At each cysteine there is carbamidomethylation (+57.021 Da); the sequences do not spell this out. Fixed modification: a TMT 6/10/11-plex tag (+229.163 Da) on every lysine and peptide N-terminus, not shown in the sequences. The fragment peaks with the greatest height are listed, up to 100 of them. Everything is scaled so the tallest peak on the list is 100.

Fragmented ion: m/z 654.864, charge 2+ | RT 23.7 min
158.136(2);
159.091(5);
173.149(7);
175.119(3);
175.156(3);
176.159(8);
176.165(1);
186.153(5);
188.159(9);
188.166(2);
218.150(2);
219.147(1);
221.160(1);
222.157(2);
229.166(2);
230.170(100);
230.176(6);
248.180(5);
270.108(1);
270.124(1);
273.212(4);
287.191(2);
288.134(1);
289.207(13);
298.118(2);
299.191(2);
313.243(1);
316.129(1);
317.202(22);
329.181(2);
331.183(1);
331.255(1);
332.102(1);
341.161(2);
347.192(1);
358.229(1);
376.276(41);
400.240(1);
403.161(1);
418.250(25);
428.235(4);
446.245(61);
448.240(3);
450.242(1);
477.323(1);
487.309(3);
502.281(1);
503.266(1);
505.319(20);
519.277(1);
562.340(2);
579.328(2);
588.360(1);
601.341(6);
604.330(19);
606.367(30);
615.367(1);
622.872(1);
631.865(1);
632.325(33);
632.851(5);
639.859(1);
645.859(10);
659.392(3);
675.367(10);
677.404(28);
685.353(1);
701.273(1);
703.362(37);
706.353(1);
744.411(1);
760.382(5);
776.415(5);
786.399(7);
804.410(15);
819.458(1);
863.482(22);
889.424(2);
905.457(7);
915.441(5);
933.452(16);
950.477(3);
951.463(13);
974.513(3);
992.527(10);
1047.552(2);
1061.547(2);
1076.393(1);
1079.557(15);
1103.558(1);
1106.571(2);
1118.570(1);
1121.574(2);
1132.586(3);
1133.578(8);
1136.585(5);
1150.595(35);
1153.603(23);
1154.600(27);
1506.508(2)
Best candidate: SEWATEK
Estimated confidence: 99%
Other candidates: none
Mods: only the fixed ones
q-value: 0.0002
Protein: Interleukin-6 receptor subunit beta (Il6st, P40190)
Organism: Rattus norvegicus
Precursor neutral mass: 1307.713 Da
Residues the ladder does not order: none
Interpreted peaks:
cleaved tag: 230.17
b2: 446.25
y1: 376.28
b4: 703.36
b3: 632.33
y3: 606.37
y4: 677.40
a2: 418.25
y5: 863.48
b1: 317.20
y2: 505.32
a3: 604.33
b6: 933.45
b5: 804.41
a1: 289.21
a4: 675.37
y6: 992.53
p-H2O++: 645.86
b5-H2O: 786.40
a6: 905.46
b6-H2O: 915.44
a5: 776.42
immonium W: 159.09
b2-H2O: 428.24
y6-H2O: 974.51
y2-H2O: 487.31
y4-H2O: 659.39
EW-H2O internal: 298.12
b4-H2O: 685.35
EW internal: 316.13
EW-CO internal: 288.13
y3-H2O: 588.36

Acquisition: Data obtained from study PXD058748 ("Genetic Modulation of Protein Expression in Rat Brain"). The sample analysed here came from Rattus norvegicus. Experimental condition: material: whole brain. Proteins were proteolysed with trypsin. The instrument in this experiment was Orbitrap Fusion; ions were fragmented by HCD.